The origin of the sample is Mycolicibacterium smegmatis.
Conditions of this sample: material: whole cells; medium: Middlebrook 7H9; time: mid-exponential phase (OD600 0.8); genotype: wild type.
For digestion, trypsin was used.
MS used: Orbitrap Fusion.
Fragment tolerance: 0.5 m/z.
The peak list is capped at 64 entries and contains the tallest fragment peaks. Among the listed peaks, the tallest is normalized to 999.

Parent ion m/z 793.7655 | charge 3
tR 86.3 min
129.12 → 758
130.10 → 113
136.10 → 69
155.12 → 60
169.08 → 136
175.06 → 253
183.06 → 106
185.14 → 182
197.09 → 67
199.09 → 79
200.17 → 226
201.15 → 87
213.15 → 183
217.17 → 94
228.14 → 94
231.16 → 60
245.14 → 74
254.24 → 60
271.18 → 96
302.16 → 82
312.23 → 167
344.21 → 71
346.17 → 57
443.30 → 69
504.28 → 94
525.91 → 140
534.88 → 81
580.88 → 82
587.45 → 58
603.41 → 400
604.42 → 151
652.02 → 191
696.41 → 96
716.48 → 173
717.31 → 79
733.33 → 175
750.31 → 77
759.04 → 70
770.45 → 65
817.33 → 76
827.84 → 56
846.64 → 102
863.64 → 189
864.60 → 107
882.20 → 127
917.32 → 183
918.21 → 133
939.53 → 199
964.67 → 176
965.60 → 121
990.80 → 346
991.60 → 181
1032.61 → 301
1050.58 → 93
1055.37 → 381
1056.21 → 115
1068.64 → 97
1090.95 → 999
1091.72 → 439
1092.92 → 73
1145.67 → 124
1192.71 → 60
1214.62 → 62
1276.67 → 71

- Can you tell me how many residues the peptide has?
  21 residues.

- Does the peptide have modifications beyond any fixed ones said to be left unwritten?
  Negative.

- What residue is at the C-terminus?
  Arginine, symbol R.

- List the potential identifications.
  AKAEFAEREGVNLTFLPFIAR 0.99

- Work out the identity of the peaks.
  136.10 is b3++, 175.06 is y1, 183.06 is b2-NH3, 200.17 is b2, 228.14 is y2-H2O, 271.18 is b3, 603.41 is y5, 604.42 is y5 M+1, 652.02 is b12++, 716.48 is y6, 717.31 is y6 M+1, 759.04 is b14++, 770.45 is y20+++, 817.33 is y14++, 863.64 is y7, 864.60 is y7 M+1, 917.32 is y16++, 964.67 is y8, 965.60 is y8 M+1, 990.80 is y17++, 1032.61 is b9, 1055.37 is y18++, 1090.95 is y19++, 1145.67 is y20-H2O++

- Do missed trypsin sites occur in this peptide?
  n = 2; after K2 and R8.

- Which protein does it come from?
  Dihydrolipoamide acetyltransferase component of pyruvate dehydrogenase complex (sucB, I7GD73), residues 392 to 412.

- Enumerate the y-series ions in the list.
  y1, y5, y6, y7, y8, y14, y16, y17, y18, y19 and y20.

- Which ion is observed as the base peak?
  The annotation at m/z 1090.95 is y19++, which stands for the last 19 residues (AEFAEREGVNLTFLPFIAR), charge 2+.